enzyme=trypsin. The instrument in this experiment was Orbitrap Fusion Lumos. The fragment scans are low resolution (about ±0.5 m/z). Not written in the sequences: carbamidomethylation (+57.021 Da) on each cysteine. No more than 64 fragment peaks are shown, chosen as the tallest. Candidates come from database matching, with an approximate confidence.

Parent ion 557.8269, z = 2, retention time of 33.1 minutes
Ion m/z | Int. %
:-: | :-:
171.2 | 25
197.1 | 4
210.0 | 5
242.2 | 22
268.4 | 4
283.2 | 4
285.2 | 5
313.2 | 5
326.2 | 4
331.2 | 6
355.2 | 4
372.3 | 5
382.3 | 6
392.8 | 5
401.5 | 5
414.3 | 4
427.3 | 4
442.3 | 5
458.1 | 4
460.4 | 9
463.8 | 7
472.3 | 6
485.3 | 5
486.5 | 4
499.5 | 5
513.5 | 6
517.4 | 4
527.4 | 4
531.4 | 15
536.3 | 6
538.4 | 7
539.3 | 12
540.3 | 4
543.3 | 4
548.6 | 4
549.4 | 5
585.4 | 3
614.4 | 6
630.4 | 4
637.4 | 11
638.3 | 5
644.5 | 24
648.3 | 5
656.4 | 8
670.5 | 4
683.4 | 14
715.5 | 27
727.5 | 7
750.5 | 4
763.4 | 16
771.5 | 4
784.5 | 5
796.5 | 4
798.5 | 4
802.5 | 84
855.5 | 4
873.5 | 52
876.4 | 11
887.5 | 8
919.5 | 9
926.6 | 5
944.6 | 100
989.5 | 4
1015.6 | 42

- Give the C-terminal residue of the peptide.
  It is lysine (K).

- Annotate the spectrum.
  y3 +LAK = 331.2, y5 +AD = 517.4, y6 +L = 630.4, y8 +TA = 802.5, y9 +A = 873.5, y10 +A = 944.6, y11 +A = 1015.6, b2 +VA = 171.2, b3 +A = 242.2, b5 +AT = 414.3, b6 +A = 485.3, y7-H2O = 683.4, y9-H2O = 855.5, y10-H2O = 926.6, a4 = 285.2

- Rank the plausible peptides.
  VAAATALADLAK 0.99

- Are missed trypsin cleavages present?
  None.

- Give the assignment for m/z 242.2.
  m/z 242.2, ion b3, the first 3 residues (VAA), charge 1+.